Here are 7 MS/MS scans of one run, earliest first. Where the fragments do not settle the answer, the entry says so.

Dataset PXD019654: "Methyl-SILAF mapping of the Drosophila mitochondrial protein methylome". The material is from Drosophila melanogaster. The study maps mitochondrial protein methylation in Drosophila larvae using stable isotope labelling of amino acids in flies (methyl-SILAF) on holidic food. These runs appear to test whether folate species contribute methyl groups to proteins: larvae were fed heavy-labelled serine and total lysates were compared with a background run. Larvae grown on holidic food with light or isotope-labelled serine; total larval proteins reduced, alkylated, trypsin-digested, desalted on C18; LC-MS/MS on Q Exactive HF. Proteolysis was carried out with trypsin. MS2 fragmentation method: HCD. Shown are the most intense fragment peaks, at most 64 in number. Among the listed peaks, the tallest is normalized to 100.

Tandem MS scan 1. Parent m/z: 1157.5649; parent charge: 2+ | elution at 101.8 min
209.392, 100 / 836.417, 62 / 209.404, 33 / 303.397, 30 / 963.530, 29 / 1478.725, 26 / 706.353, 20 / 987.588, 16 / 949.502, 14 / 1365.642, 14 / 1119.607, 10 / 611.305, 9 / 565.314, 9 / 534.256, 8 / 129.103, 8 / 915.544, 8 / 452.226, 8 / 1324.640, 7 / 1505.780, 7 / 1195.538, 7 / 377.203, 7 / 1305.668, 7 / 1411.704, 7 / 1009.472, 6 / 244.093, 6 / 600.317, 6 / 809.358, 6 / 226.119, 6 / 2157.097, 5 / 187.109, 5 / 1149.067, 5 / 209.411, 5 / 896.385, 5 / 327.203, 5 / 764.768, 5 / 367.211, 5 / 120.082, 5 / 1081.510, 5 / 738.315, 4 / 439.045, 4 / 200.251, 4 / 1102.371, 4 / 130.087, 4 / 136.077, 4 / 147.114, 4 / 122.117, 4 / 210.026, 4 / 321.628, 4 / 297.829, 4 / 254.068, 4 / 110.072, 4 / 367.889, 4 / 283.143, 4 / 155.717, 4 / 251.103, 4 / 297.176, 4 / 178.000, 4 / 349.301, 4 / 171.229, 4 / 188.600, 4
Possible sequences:
1. IGSHGDNGASIADAVLPGAAYTEK, 90%
Formula: C99H156N28O36
Explained intensity: 37%
Peptide ends: one end was not made by the enzyme
Peaks accounted for:
209.392, 100 = n/a / 836.417, 62 = y8 / 209.404, 33 = n/a / 303.397, 30 = n/a / 963.530, 29 = n/a / 1478.725, 26 = b16 / 706.353, 20 = n/a / 987.588, 16 = n/a / 949.502, 14 = y9 / 1365.642, 14 = b15 / 1119.607, 10 = y11 / 611.305, 9 = y5 / 565.314, 9 = n/a / 534.256, 8 = n/a / 129.103, 8 = y1-H2O / 915.544, 8 = n/a / 452.226, 8 = b5 / 1324.640, 7 = n/a / 1505.780, 7 = y15 / 1195.538, 7 = b13 / 377.203, 7 = y3 / 1305.668, 7 = y13 / 1411.704, 7 = n/a / 1009.472, 6 = b11 / 244.093, 6 = n/a / 600.317, 6 = n/a / 809.358, 6 = b9 / 226.119, 6 = int(PGA) / 2157.097, 5 = n/a / 187.109, 5 = n/a / 1149.067, 5 = parent-NH3 2+ / 209.411, 5 = n/a / 896.385, 5 = b10 / 327.203, 5 = n/a / 764.768, 5 = n/a / 367.211, 5 = n/a / 120.082, 5 = n/a / 1081.510, 5 = n/a / 738.315, 4 = b8 / 439.045, 4 = n/a / 200.251, 4 = n/a / 1102.371, 4 = n/a / 130.087, 4 = y1-NH3 / 136.077, 4 = immonium Y / 147.114, 4 = y1 / 122.117, 4 = n/a / 210.026, 4 = n/a / 321.628, 4 = n/a / 297.829, 4 = n/a / 254.068, 4 = n/a / 110.072, 4 = immonium H / 367.889, 4 = n/a / 283.143, 4 = n/a / 155.717, 4 = n/a / 251.103, 4 = n/a / 297.176, 4 = n/a / 178.000, 4 = n/a / 349.301, 4 = n/a / 171.229, 4 = n/a / 188.600, 4 = n/a

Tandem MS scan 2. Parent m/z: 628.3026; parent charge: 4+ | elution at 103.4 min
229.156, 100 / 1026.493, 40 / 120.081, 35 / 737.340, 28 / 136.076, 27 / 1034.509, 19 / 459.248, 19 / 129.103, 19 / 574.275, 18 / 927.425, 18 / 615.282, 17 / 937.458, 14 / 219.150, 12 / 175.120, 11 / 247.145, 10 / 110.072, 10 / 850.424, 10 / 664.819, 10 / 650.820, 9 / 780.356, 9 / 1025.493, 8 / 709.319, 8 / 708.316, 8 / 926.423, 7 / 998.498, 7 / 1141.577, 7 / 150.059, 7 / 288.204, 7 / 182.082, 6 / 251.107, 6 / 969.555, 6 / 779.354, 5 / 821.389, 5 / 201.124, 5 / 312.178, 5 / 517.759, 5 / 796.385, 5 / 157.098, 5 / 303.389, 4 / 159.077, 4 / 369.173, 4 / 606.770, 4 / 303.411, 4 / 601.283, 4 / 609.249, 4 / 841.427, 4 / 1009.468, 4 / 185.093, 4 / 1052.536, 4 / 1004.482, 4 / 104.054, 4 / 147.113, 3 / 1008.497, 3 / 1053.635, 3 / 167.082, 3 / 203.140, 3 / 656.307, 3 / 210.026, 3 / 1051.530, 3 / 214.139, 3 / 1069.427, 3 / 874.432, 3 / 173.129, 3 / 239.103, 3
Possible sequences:
1. FPNQNVTRYC[+57.0215]YQSYIDFHR with an M+2 precursor, 75%
Peaks accounted for:
229.156, 100 = n/a / 1026.493, 40 = n/a / 120.081, 35 = immonium F / 737.340, 28 = n/a / 136.076, 27 = immonium Y / 1034.509, 19 = n/a / 459.248, 19 = y3 / 129.103, 19 = n/a / 574.275, 18 = y4 / 927.425, 18 = n/a / 615.282, 17 = n/a / 937.458, 14 = y7 / 219.150, 12 = n/a / 175.120, 11 = y1 / 247.145, 10 = n/a / 110.072, 10 = immonium H / 850.424, 10 = y6 / 664.819, 10 = n/a / 650.820, 9 = n/a / 780.356, 9 = n/a / 1025.493, 8 = n/a / 709.319, 8 = n/a / 708.316, 8 = n/a / 926.423, 7 = n/a / 998.498, 7 = n/a / 1141.577, 7 = n/a / 150.059, 7 = n/a / 288.204, 7 = n/a / 182.082, 6 = n/a / 251.107, 6 = n/a / 969.555, 6 = n/a / 779.354, 5 = n/a / 821.389, 5 = n/a / 201.124, 5 = n/a / 312.178, 5 = y2 / 517.759, 5 = n/a / 796.385, 5 = n/a / 157.098, 5 = n/a / 303.389, 4 = n/a / 159.077, 4 = n/a / 369.173, 4 = n/a / 606.770, 4 = n/a / 303.411, 4 = n/a / 601.283, 4 = n/a / 609.249, 4 = n/a / 841.427, 4 = n/a / 1009.468, 4 = n/a / 185.093, 4 = n/a / 1052.536, 4 = n/a / 1004.482, 4 = n/a / 104.054, 4 = n/a / 147.113, 3 = n/a / 1008.497, 3 = n/a / 1053.635, 3 = n/a / 167.082, 3 = n/a / 203.140, 3 = n/a / 656.307, 3 = n/a / 210.026, 3 = n/a / 1051.530, 3 = n/a / 214.139, 3 = n/a / 1069.427, 3 = n/a / 874.432, 3 = n/a / 173.129, 3 = n/a / 239.103, 3 = n/a

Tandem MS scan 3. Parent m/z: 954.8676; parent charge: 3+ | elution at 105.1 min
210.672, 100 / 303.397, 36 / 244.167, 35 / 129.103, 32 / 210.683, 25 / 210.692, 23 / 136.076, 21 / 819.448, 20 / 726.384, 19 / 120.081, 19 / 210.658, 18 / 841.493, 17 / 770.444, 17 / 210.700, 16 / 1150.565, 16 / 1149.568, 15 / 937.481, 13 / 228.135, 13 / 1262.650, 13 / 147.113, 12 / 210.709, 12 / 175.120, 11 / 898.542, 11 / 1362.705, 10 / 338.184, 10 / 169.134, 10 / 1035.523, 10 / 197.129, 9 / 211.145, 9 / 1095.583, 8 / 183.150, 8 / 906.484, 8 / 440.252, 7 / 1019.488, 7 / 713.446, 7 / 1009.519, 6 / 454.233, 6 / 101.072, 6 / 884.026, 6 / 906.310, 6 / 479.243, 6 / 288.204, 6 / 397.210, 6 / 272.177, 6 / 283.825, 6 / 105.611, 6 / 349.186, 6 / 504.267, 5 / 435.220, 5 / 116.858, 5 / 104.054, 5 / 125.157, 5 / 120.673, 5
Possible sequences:
1. KALNTELKPVYLEVINESPQHNVPK with an M+2 precursor, 90%
Formula: C129H210N34O39
Explained intensity: 31%
Protein match: BolA-like protein DDB_G0274169 (CG13621, Q9VC53)
Peaks accounted for:
210.672, 100 = n/a / 303.397, 36 = n/a / 244.167, 35 = y2 / 129.103, 32 = y1-H2O / 210.683, 25 = n/a / 210.692, 23 = n/a / 136.076, 21 = immonium Y / 819.448, 20 = y7 / 726.384, 19 = n/a / 120.081, 19 = n/a / 210.658, 18 = n/a / 841.493, 17 = n/a / 770.444, 17 = b7 / 210.700, 16 = n/a / 1150.565, 16 = y10 isotope / 1149.568, 15 = y10 / 937.481, 13 = n/a / 228.135, 13 = n/a / 1262.650, 13 = y11 / 147.113, 12 = y1 / 210.709, 12 = n/a / 175.120, 11 = n/a / 898.542, 11 = b8 / 1362.705, 10 = n/a / 338.184, 10 = n/a / 169.134, 10 = n/a / 1035.523, 10 = y9 / 197.129, 9 = n/a / 211.145, 9 = n/a / 1095.583, 8 = n/a / 183.150, 8 = n/a / 906.484, 8 = y8 / 440.252, 7 = y4-NH3 / 1019.488, 7 = n/a / 713.446, 7 = n/a / 1009.519, 6 = n/a / 454.233, 6 = n/a / 101.072, 6 = immonium Q / 884.026, 6 = n/a / 906.310, 6 = n/a / 479.243, 6 = n/a / 288.204, 6 = n/a / 397.210, 6 = n/a / 272.177, 6 = n/a / 283.825, 6 = n/a / 105.611, 6 = n/a / 349.186, 6 = n/a / 504.267, 5 = n/a / 435.220, 5 = n/a / 116.858, 5 = n/a / 104.054, 5 = n/a / 125.157, 5 = n/a / 120.673, 5 = n/a

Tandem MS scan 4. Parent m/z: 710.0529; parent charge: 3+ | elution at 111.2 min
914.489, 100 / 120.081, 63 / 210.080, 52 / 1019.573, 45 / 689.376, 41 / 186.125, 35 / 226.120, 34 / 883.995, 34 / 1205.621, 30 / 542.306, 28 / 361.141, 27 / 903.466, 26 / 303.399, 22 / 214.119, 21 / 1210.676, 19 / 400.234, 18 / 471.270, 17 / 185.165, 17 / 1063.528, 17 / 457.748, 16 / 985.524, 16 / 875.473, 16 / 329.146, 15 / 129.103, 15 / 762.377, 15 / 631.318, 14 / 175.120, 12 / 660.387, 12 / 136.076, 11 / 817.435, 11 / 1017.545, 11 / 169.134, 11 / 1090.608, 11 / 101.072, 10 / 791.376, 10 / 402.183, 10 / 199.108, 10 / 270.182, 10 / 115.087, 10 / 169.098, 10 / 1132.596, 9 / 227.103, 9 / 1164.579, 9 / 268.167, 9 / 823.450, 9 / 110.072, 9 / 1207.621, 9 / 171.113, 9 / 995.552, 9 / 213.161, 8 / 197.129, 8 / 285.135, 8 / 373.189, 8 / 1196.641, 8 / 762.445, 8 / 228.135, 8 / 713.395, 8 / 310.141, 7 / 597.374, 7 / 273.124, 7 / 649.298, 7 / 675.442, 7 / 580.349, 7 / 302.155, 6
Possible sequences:
1. QKLNLPETAFAPQFAAGPAR with an M+1 precursor, 99%
Formula: C97H151N27O27
Explained intensity: 38%
Protein match: GM03767p (mRpL12, Q9VSR5)
Peaks accounted for:
914.489, 100 = y9 / 120.081, 63 = immonium F / 210.080, 52 = n/a / 1019.573, 45 = n/a / 689.376, 41 = y7 / 186.125, 35 = n/a / 226.120, 34 = int(AGP) / 883.995, 34 = n/a / 1205.621, 30 = n/a / 542.306, 28 = y6 / 361.141, 27 = n/a / 903.466, 26 = n/a / 303.399, 22 = n/a / 214.119, 21 = n/a / 1210.676, 19 = n/a / 400.234, 18 = y4 / 471.270, 17 = y5 / 185.165, 17 = n/a / 1063.528, 17 = n/a / 457.748, 16 = y9 2+ / 985.524, 16 = y10 / 875.473, 16 = n/a / 329.146, 15 = n/a / 129.103, 15 = n/a / 762.377, 15 = n/a / 631.318, 14 = n/a / 175.120, 12 = y1 / 660.387, 12 = n/a / 136.076, 11 = n/a / 817.435, 11 = y8 / 1017.545, 11 = n/a / 169.134, 11 = n/a / 1090.608, 11 = n/a / 101.072, 10 = a1 / 791.376, 10 = n/a / 402.183, 10 = n/a / 199.108, 10 = n/a / 270.182, 10 = n/a / 115.087, 10 = n/a / 169.098, 10 = n/a / 1132.596, 9 = y11 / 227.103, 9 = n/a / 1164.579, 9 = n/a / 268.167, 9 = n/a / 823.450, 9 = n/a / 110.072, 9 = n/a / 1207.621, 9 = n/a / 171.113, 9 = n/a / 995.552, 9 = b9 / 213.161, 8 = n/a / 197.129, 8 = n/a / 285.135, 8 = n/a / 373.189, 8 = int(PQF) / 1196.641, 8 = b11-NH3 / 762.445, 8 = n/a / 228.135, 8 = n/a / 713.395, 8 = n/a / 310.141, 7 = n/a / 597.374, 7 = b5 / 273.124, 7 = n/a / 649.298, 7 = n/a / 675.442, 7 = n/a / 580.349, 7 = b5-NH3 / 302.155, 6 = n/a

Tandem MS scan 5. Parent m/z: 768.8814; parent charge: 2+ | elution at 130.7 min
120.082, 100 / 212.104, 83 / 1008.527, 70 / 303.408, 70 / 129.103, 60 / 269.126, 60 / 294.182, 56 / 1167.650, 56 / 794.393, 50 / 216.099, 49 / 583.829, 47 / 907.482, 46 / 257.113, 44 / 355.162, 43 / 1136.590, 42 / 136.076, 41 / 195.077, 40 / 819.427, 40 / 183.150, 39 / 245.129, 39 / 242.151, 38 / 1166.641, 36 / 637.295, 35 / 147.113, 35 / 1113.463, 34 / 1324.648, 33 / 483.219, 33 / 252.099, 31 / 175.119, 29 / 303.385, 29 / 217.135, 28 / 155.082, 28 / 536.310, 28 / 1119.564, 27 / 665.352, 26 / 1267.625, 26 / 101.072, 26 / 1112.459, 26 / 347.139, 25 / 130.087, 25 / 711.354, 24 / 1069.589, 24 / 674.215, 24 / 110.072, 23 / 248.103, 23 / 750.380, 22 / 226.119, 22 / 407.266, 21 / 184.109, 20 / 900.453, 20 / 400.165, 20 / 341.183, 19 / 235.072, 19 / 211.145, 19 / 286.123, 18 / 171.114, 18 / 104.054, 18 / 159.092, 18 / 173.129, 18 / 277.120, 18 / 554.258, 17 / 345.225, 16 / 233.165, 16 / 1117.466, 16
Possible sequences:
1. NPGMQTIEEELFK with an M+1 precursor, 99%
Formula: C67H106N16O23S
Explained intensity: 50%
Peaks accounted for:
120.082, 100 = immonium F / 212.104, 83 = b2 / 1008.527, 70 = y8 / 303.408, 70 = n/a / 129.103, 60 = y1-H2O / 269.126, 60 = b3 / 294.182, 56 = y2 / 1167.650, 56 = n/a / 794.393, 50 = y6 / 216.099, 49 = n/a / 583.829, 47 = n/a / 907.482, 46 = y7 / 257.113, 44 = n/a / 355.162, 43 = n/a / 1136.590, 42 = y9 / 136.076, 41 = n/a / 195.077, 40 = b2-NH3 / 819.427, 40 = n/a / 183.150, 39 = n/a / 245.129, 39 = n/a / 242.151, 38 = n/a / 1166.641, 36 = n/a / 637.295, 35 = n/a / 147.113, 35 = y1 / 1113.463, 34 = b10-NH3 isotope / 1324.648, 33 = y11 / 483.219, 33 = n/a / 252.099, 31 = b3-NH3 / 175.119, 29 = n/a / 303.385, 29 = n/a / 217.135, 28 = n/a / 155.082, 28 = int(PG) / 536.310, 28 = y4 / 1119.564, 27 = y9-NH3 / 665.352, 26 = y5 / 1267.625, 26 = y10 / 101.072, 26 = immonium Q / 1112.459, 26 = b10-NH3 / 347.139, 25 = n/a / 130.087, 25 = y1-NH3 / 711.354, 24 = y12 2+ / 1069.589, 24 = n/a / 674.215, 24 = n/a / 110.072, 23 = n/a / 248.103, 23 = n/a / 750.380, 22 = n/a / 226.119, 22 = n/a / 407.266, 21 = y3 / 184.109, 20 = a2 / 900.453, 20 = n/a / 400.165, 20 = b4 / 341.183, 19 = n/a / 235.072, 19 = n/a / 211.145, 19 = n/a / 286.123, 18 = int(PGM) / 171.114, 18 = n/a / 104.054, 18 = immonium M / 159.092, 18 = n/a / 173.129, 18 = n/a / 277.120, 18 = n/a / 554.258, 17 = n/a / 345.225, 16 = n/a / 233.165, 16 = n/a / 1117.466, 16 = n/a

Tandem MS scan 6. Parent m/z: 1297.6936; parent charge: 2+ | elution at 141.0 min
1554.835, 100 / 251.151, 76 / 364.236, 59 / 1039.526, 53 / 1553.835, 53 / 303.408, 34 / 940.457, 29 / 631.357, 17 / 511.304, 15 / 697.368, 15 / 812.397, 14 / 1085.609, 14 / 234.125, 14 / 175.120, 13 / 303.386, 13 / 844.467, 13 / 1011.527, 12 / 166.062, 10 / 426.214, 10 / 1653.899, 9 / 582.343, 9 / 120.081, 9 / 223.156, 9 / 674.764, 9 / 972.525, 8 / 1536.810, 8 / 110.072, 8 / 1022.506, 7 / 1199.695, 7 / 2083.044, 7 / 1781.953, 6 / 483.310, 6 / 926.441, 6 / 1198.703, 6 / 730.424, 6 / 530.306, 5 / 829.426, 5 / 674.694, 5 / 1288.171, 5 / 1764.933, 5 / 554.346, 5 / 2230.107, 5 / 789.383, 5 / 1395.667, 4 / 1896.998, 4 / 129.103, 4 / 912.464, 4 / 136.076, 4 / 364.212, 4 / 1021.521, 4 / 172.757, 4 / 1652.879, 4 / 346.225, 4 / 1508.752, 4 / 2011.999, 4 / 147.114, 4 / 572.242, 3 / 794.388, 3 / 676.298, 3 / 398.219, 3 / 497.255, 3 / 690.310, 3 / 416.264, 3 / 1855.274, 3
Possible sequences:
1. LHLFADDQVPEEILQNVTNQIR with an M+2 precursor, 80%
2. LHLFADDQVPEEILQ[+0.9840]NVTNQIR with an M+1 precursor, 5%
Either deamidation, or the instrument picked a heavier isotope.
Protein match: Large ribosomal subunit protein uL13m (mRpL13, Q9VJ38)
Peaks accounted for (top candidate):
1554.835, 100 = y13 isotope / 251.151, 76 = b2 / 364.236, 59 = b3 / 1039.526, 53 = b9 / 1553.835, 53 = y13 / 303.408, 34 = n/a / 940.457, 29 = b8 / 631.357, 17 = y5 / 511.304, 15 = b4 / 697.368, 15 = b6 / 812.397, 14 = b7 / 1085.609, 14 = y9 / 234.125, 14 = n/a / 175.120, 13 = y1 / 303.386, 13 = n/a / 844.467, 13 = y7 / 1011.527, 12 = a9 / 166.062, 10 = n/a / 426.214, 10 = n/a / 1653.899, 9 = n/a / 582.343, 9 = b5 / 120.081, 9 = immonium F / 223.156, 9 = a2 / 674.764, 9 = n/a / 972.525, 8 = y8 / 1536.810, 8 = y13-NH3 / 110.072, 8 = immonium H / 1022.506, 7 = b9-NH3 / 1199.695, 7 = y10 isotope / 2083.044, 7 = n/a / 1781.953, 6 = n/a / 483.310, 6 = a4 / 926.441, 6 = n/a / 1198.703, 6 = y10 / 730.424, 6 = y6 / 530.306, 5 = y4 / 829.426, 5 = n/a / 674.694, 5 = n/a / 1288.171, 5 = parent-NH3 2+ / 1764.933, 5 = n/a / 554.346, 5 = a5 / 2230.107, 5 = n/a / 789.383, 5 = n/a / 1395.667, 4 = n/a / 1896.998, 4 = n/a / 129.103, 4 = n/a / 912.464, 4 = a8 / 136.076, 4 = n/a / 364.212, 4 = n/a / 1021.521, 4 = b9-H2O / 172.757, 4 = n/a / 1652.879, 4 = n/a / 346.225, 4 = b3-H2O / 1508.752, 4 = n/a / 2011.999, 4 = n/a / 147.114, 4 = n/a / 572.242, 3 = n/a / 794.388, 3 = b7-H2O / 676.298, 3 = n/a / 398.219, 3 = int(HLF) / 497.255, 3 = n/a / 690.310, 3 = n/a / 416.264, 3 = y3 / 1855.274, 3 = n/a

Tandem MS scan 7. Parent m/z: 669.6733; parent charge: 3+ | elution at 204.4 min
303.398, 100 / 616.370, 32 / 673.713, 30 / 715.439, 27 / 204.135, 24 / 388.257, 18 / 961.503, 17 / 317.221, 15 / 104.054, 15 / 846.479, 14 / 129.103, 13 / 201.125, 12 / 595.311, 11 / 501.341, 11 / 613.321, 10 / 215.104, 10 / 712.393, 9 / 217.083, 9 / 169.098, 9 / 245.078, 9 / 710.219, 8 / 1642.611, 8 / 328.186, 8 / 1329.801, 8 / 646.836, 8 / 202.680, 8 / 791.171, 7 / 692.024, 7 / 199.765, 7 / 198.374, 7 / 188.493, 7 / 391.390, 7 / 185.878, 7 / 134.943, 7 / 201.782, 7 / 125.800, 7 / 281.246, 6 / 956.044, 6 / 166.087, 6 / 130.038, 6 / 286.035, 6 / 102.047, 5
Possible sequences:
1. VDTTLTVADEDMVDIALGK with an M+1 precursor, 99%
Formula: C85H144N20O33S
Explained intensity: 41%
Protein match: GEO07753p1 (Dmel\CG11151, Q9VY92)
Peaks accounted for:
303.398, 100 = n/a / 616.370, 32 = y6 / 673.713, 30 = n/a / 715.439, 27 = y7 / 204.135, 24 = y2 / 388.257, 18 = y4 / 961.503, 17 = y9 / 317.221, 15 = y3 / 104.054, 15 = immonium M / 846.479, 14 = y8 / 129.103, 13 = y1-H2O / 201.125, 12 = n/a / 595.311, 11 = n/a / 501.341, 11 = y5 / 613.321, 10 = b6-H2O / 215.104, 10 = b2 / 712.393, 9 = b7-H2O / 217.083, 9 = n/a / 169.098, 9 = n/a / 245.078, 9 = n/a / 710.219, 8 = n/a / 1642.611, 8 = n/a / 328.186, 8 = int(VDI) / 1329.801, 8 = n/a / 646.836, 8 = n/a / 202.680, 8 = n/a / 791.171, 7 = n/a / 692.024, 7 = n/a / 199.765, 7 = n/a / 198.374, 7 = n/a / 188.493, 7 = n/a / 391.390, 7 = n/a / 185.878, 7 = n/a / 134.943, 7 = n/a / 201.782, 7 = n/a / 125.800, 7 = n/a / 281.246, 6 = n/a / 956.044, 6 = n/a / 166.087, 6 = n/a / 130.038, 6 = n/a / 286.035, 6 = n/a / 102.047, 5 = n/a